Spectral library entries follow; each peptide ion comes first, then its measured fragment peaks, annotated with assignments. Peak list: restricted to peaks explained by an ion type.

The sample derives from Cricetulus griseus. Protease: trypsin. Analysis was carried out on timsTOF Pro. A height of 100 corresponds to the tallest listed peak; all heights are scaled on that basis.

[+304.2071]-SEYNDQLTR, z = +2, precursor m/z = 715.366
- [136.077,16] [immonium Y]
- [158.094,6] [y1-NH3]
- [175.120,10] [y1]
- [517.311,10] [y4]
- [521.289,3] [b2]
- [656.358,1] [a3]
- [684.350,2] [b3]
- [798.394,2] [b4]
- [909.443,3] [y7]
- [913.422,6] [b5]
- [1038.484,2] [y8]
- [1041.480,2] [b6]
- [1429.723,100] [parent]
ID confidence: 0.99

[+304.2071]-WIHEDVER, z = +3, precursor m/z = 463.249
- [110.072,100] [immonium H]
- [159.091,47] [immonium W]
- [175.115,8] [y1]
- [287.136,8] [y2-NH3]
- [305.211,7] [cleaved tag]
- [380.192,2] [int. IHE]
- [382.136,5] [int. HED]
- [403.228,6] [y3]
- [481.201,1] [int. HEDV]
- [491.294,8] [b1]
- [501.229,2] [y4-NH3]
- [518.254,5] [y4]
- [604.374,3] [b2]
- [607.303,2] [b7^2]
- [629.290,1] [y5-H2O]
- [647.292,8] [y5]
- [784.353,6] [y6]
- [897.437,2] [y7]
ID confidence: 0.99

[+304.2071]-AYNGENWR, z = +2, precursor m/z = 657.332
- [136.077,100] [immonium Y]
- [159.091,81] [immonium W]
- [344.174,3] [y2-NH3]
- [348.258,3] [a1]
- [361.196,4] [y2]
- [376.253,5] [b1]
- [458.213,5] [y3-NH3]
- [475.242,14] [y3]
- [539.316,6] [b2]
- [653.356,9] [b3]
- [661.307,7] [y5]
- [710.383,6] [b4]
- [758.318,7] [y6-NH3]
- [775.344,7] [y6]
- [839.420,8] [b5]
- [921.386,4] [y7-NH3]
- [938.411,9] [y7]
- [953.464,7] [b6]
- [1313.654,53] [parent]
ID confidence: 0.99